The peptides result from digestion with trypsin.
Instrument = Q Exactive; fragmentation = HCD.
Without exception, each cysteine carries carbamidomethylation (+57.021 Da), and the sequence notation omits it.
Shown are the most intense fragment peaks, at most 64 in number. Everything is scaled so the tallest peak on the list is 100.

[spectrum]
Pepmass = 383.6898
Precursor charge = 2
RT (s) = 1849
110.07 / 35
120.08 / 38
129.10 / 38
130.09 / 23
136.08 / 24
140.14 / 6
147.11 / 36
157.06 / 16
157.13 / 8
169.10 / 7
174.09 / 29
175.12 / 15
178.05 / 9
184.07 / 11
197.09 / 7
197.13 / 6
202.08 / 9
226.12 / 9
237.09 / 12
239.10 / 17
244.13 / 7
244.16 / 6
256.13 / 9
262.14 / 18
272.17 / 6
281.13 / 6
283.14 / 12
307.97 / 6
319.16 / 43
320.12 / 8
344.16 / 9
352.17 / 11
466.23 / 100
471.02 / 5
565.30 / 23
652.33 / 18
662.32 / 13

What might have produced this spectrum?
#1 NSVFGDK (prob. 99%)

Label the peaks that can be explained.
120.08 imm(F), 129.10 y1-H2O, 130.09 y1-NH3, 147.11 y1, 174.09 a2, 184.07 b2-H2O, 202.08 b2, 244.13 y2-H2O, 262.14 y2, 283.14 b3-H2O, 319.16 y3, 320.12 internal-FGD, 466.23 y4, 565.30 y5, 652.33 y6